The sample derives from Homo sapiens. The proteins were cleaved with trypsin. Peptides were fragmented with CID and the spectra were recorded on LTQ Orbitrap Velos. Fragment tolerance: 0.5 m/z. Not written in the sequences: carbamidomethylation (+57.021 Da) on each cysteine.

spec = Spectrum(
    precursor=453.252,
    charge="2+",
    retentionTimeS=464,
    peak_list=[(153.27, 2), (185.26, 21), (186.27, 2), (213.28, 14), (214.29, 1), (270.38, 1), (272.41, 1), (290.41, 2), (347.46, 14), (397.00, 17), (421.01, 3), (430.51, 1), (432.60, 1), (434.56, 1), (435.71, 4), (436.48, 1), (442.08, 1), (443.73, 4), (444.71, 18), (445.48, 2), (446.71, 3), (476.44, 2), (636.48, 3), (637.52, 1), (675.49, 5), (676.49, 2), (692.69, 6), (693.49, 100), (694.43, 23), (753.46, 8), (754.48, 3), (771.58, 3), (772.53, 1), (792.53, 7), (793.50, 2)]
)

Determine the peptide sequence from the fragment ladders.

The uncharged mass of the precursor at m/z 453.252 (2+) is 904.489 Da.

y ions read from the C-terminal end; the starting point is water plus a proton (19.018):
y(n) 153.27: +134.25 = residues not identified by this step
y(n) 476.44: +323.17 = a gap (could be C(+57.02) + Y, or H + W, in either order)
y(n) 636.48: +160.04 = C(+57.02)
y(n) 693.49: +57.01 = G
y(n) 792.53: +99.04 = V
Intact peptide (MH+) less the final y ion: 112.97 = L/I

Starting from a proton (1.007), the b series reads from the N-terminus:
b2 213.28: +212.27 = a gap (could be D + P, or L/I + V, in either order)
b(n) 753.46: +540.18 = residues not identified by this step
The whole peptide (MH+ - H2O) lies 134.03 above the last b ion, matching residues not identified by this step

Sequence with mass gaps: LVGC[323.17 Da][134.25 Da]. Leu and Ile weigh the same, so both are written L.

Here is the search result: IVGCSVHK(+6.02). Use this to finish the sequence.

- SVH: calculated 323.159, observed 323.17
- K(+6.02): calculated 134.115, observed 134.25
Total: 904.490 Da calculated, 904.489 Da from the precursor.

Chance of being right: 99%
Assignments: 693.49 [y6], 694.43 [y6 isotope], 185.26 [a2], 444.71 [prec-H2O++], 397.00 [y7++], 213.28 [b2], 347.46 [y6++], 753.46 [b7], 792.53 [y7], 675.49 [y6-H2O], 636.48 [y5], 754.48 [b7 isotope], 476.44 [y4], 793.50 [y7 isotope], 153.27 [y1], 637.52 [y5 isotope]